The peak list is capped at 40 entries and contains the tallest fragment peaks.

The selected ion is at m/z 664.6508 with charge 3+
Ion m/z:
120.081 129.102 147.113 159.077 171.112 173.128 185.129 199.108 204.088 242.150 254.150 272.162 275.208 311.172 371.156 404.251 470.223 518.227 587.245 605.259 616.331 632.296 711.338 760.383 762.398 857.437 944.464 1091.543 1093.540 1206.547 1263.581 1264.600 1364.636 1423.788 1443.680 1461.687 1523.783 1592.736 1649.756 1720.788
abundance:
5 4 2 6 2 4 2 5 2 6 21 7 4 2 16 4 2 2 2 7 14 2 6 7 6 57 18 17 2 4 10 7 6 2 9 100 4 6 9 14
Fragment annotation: 147.113 y1+; 275.208 y2+; 404.251 y3+; 616.331 y5+; 760.383 y7+; 857.437 y8+; 944.464 y9+; 1091.543 y10+; 1263.581 y12+; 632.296 y12++; 1364.636 y13+; 1461.687 y14+; 1592.736 y15+; 1649.756 y16+; 1720.788 y17+; 159.077 b2+; 272.162 b3+; 129.102 y1-H2O+; 1443.680 y14-H2O+; 254.150 b3-H2O+; 171.112 int(PT-CO); 185.129 int(IA); 199.108 int(PT); 242.150 int(IAG); 371.156 int(PTGD); 470.223 int(PDEK); 518.227 int(PTGDF); 605.259 int(PTGDFS); 120.081 imm(F)
Sequence: ASIAGMPTGDFSPGSPDEKK
P(correct): 99%
Alternatives: -
PTMs: none; Chemical formula: C85H134N22O31S; Calculated mass: 1990.9306 Da; Error: -0.0 ppm; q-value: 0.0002; Observed mass: 1990.931 Da

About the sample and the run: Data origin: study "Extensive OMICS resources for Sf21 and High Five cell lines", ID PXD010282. Organisms in this study: Spodoptera frugiperda and Trichoplusia ni. Digest: trypsin. Fragment m/z values are singly charged equivalents where a charge could be assigned, and as recorded otherwise.